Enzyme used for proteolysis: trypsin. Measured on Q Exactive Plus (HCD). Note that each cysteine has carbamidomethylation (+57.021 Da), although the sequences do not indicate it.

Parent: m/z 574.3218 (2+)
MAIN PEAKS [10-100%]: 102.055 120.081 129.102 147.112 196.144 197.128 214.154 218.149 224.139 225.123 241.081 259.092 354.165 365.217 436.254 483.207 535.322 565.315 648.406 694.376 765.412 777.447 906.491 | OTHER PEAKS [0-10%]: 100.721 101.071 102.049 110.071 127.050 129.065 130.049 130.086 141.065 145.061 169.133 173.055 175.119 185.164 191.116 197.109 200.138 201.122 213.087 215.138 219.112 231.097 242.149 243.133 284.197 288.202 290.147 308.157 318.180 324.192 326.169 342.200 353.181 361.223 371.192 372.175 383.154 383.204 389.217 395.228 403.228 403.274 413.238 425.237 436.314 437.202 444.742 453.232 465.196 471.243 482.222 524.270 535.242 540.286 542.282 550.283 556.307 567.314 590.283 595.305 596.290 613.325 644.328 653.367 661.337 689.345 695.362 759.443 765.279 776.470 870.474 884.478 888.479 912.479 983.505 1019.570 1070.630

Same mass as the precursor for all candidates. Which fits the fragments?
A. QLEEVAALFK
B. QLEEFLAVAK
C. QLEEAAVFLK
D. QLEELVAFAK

Answer D: QLEELVAFAK.

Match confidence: very strong, 99%
Ions assigned: 101.071: a1, 102.055: imm(E), 120.081: imm(F), 129.102: y1-H2O, 130.086: y1-NH3, 147.112: y1, 191.116: int. AF-CO, 200.138: y2-H2O, 201.122: y2-NH3, 214.154: a2, 215.138: int. LE-CO, 218.149: y2, 219.112: int. AF, 224.139: b2-H2O, 225.123: b2-NH3, 231.097: int. EE-CO, 241.081: int. EE-H2O, 242.149: b2, 243.133: int. LE, 259.092: int. EE, 284.197: int. LVA, 290.147: int. AFA, 318.180: int. VAF, 324.192: int. ELV-H2O, 342.200: int. ELV, 353.181: b3-H2O, 354.165: b3-NH3, 365.217: y3, 371.192: b3, 372.175: int. LEE, 389.217: int. VAFA, 413.238: int. ELVA, 436.254: y4, 444.742: y8-H2O²⁺, 471.243: int. EELV, 482.222: b4-H2O, 483.207: b4-NH3, 535.322: y5, 565.315: precursor-H2O²⁺, 595.305: b5-H2O, 596.290: b5-NH3, 648.406: y6, 694.376: b6-H2O, 695.362: b6-NH3, 759.443: y7-H2O, 765.412: b7-H2O, 777.447: y7, 888.479: y8-H2O, 906.491: y8, 912.479: b8-H2O, 1019.570: y9